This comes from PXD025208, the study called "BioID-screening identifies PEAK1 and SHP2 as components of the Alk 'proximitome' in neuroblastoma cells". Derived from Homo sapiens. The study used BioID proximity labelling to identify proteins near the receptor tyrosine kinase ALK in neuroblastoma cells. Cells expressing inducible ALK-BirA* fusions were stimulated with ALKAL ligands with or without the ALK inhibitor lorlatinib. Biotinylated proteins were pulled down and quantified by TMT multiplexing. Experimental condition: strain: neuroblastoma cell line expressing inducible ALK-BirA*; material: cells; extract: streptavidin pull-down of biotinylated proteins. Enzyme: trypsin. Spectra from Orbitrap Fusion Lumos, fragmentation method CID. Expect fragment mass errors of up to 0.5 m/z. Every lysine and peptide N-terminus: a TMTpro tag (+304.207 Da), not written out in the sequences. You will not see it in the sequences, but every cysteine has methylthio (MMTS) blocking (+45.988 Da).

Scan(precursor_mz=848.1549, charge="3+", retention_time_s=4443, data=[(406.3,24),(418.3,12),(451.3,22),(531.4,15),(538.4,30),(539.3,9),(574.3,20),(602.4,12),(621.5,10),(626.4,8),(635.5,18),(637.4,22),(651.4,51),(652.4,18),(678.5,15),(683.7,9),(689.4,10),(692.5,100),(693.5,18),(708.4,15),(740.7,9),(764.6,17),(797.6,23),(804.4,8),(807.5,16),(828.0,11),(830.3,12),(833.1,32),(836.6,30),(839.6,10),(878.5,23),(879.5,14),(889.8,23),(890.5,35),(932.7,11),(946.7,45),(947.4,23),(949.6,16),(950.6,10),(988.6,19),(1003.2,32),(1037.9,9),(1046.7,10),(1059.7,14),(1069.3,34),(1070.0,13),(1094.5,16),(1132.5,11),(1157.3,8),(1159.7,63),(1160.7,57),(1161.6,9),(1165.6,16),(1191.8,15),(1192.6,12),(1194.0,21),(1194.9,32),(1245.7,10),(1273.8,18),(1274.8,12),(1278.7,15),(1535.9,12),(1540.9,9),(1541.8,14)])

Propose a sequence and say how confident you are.
TPAPATTTSHNPLANILSK, 0.99

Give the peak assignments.
b1 406.3
y1 451.3
y2 538.4
y2 iso1 539.3
b3 574.3
b10-H2O^2+ 626.4
b10^2+ 635.5
y9^2+ 637.4
y3 651.4
y3 iso1 652.4
b11^2+ 692.5
y4 764.6
b13^2+ 797.6
b14^2+ 833.1
y5 878.5
y5 iso1 879.5
b16^2+ 946.7
y6 949.6
y6 iso1 950.6
b17^2+ 1003.2
b18^2+ 1046.7
y18^2+ 1069.3
b9 1132.5
y8 1159.7
y8 iso1 1160.7
y9 1273.8
y9 iso1 1274.8